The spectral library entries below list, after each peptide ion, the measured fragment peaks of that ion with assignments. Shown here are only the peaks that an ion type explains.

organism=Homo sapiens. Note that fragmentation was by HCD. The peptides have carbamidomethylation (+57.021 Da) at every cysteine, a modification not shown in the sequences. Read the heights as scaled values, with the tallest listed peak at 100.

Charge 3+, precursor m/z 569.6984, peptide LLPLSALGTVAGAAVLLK
#1 129.102 | 20 = y1-H2O
#2 130.086 | 8 = y1-NH3
#3 147.113 | 22 = y1
#4 199.181 | 92 = a2
#5 200.103 | 8 = internal-AGA
#6 227.176 | 39 = b2
#7 260.197 | 19 = y2
#8 271.140 | 6 = internal-AGAA
#9 280.166 | 7 = internal-PLS-H2O
#10 284.198 | 6 = internal-AVL
#11 298.175 | 16 = internal-PLS
#12 299.171 | 12 = internal-VAGA
#13 369.214 | 28 = internal-PLSA
#14 373.281 | 27 = y3
#15 472.346 | 13 = y4
#16 482.298 | 19 = internal-PLSAL
#17 539.318 | 7 = internal-PLSALG
#18 543.386 | 19 = y5
#19 595.385 | 6 = b6
#20 614.426 | 13 = y6
#21 671.445 | 100 = y7
#22 742.483 | 92 = y8
#23 841.551 | 13 = y9
#24 999.619 | 14 = y11
Est. probability: 0.99

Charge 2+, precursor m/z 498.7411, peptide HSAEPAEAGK
#1 110.071 | 100 = Imm-H
#2 129.102 | 44 = y1-H2O
#3 130.086 | 23 = y1-NH3
#4 141.102 | 5 = internal-PA-CO
#5 147.113 | 33 = y1
#6 159.076 | 5 = internal-SA
#7 169.097 | 10 = internal-PA
#8 186.124 | 21 = y2-H2O
#9 187.108 | 6 = y2-NH3
#10 197.103 | 17 = a2
#11 201.087 | 7 = internal-AE
#12 204.134 | 60 = y2
#13 207.087 | 5 = b2-H2O
#14 225.098 | 66 = b2
#15 261.619 | 6 = b5^2
#16 275.171 | 61 = y3
#17 278.125 | 7 = b3-H2O
#18 288.119 | 6 = internal-SAE
#19 296.135 | 10 = b3
#20 298.139 | 34 = internal-AEP
#21 369.177 | 24 = internal-AEPA
#22 386.203 | 13 = y4-H2O
#23 397.183 | 7 = a4
#24 404.213 | 15 = y4
#25 407.167 | 13 = b4-H2O
#26 425.177 | 62 = b4
#27 475.249 | 6 = y5
#28 489.736 | 26 = precursor-H2O^2
#29 554.293 | 7 = y6-H2O
#30 572.303 | 76 = y6
#31 575.258 | 8 = b6-H2O
#32 593.268 | 25 = b6
#33 683.338 | 8 = y7-H2O
#34 694.319 | 9 = a7
#35 704.299 | 11 = b7-H2O
#36 722.309 | 28 = b7
#37 772.383 | 14 = y8
#38 793.346 | 7 = b8
#39 859.415 | 27 = y9
Est. probability: 0.99

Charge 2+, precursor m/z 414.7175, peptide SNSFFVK
#1 120.081 | 47 = Imm-F
#2 129.103 | 43 = y1-H2O
#3 130.087 | 48 = y1-NH3
#4 147.113 | 83 = y1
#5 174.088 | 13 = a2
#6 185.056 | 40 = b2-NH3
#7 202.083 | 50 = b2
#8 207.113 | 12 = internal-SF-CO
#9 228.171 | 6 = y2-H2O
#10 235.108 | 19 = internal-SF
#11 246.182 | 51 = y2
#12 267.149 | 5 = internal-FF-CO
#13 271.105 | 10 = b3-H2O
#14 272.088 | 6 = b3-NH3
#15 289.114 | 6 = b3
#16 295.145 | 9 = internal-FF
#17 349.151 | 6 = internal-NSF
#18 362.690 | 9 = y6-NH3^2
#19 382.177 | 46 = internal-SFF
#20 393.250 | 55 = y3
#21 419.156 | 17 = b4-NH3
#22 481.247 | 7 = internal-SFFV
#23 540.320 | 29 = y4
#24 566.225 | 7 = b5-NH3
#25 609.343 | 8 = y5-H2O
#26 627.352 | 100 = y5
#27 723.384 | 6 = y6-H2O
#28 724.369 | 35 = y6-NH3
#29 741.394 | 17 = y6
Est. probability: 0.99

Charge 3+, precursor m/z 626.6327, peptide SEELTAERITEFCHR
#1 102.056 | 16 = Imm-E
#2 110.072 | 21 = Imm-H
#3 120.081 | 24 = Imm-F
#4 175.119 | 17 = y1
#5 187.145 | 8 = internal-LT-CO
#6 189.087 | 71 = a2
#7 197.129 | 9 = internal-LT-H2O
#8 199.072 | 7 = b2-H2O
#9 215.140 | 16 = internal-LT
#10 217.082 | 80 = b2
#11 346.125 | 37 = b3
#12 559.781 | 9 = y8^2
#13 615.298 | 7 = y9-H2O^2
#14 619.279 | 8 = y4
#15 624.302 | 12 = y9^2
#16 659.821 | 28 = y10^2
#17 701.835 | 6 = y11-NH3^2
#18 710.344 | 98 = y11^2
#19 757.880 | 4 = y12-H2O^2
#20 758.384 | 7 = y12-H2O^2 13C
#21 766.886 | 74 = y12^2
#22 822.400 | 17 = y13-H2O^2
#23 822.905 | 21 = y13-H2O^2 13C
#24 831.409 | 100 = y13^2
#25 849.373 | 6 = y6
#26 887.424 | 8 = y14-NH3^2
#27 895.927 | 3 = y14^2
Est. probability: 0.99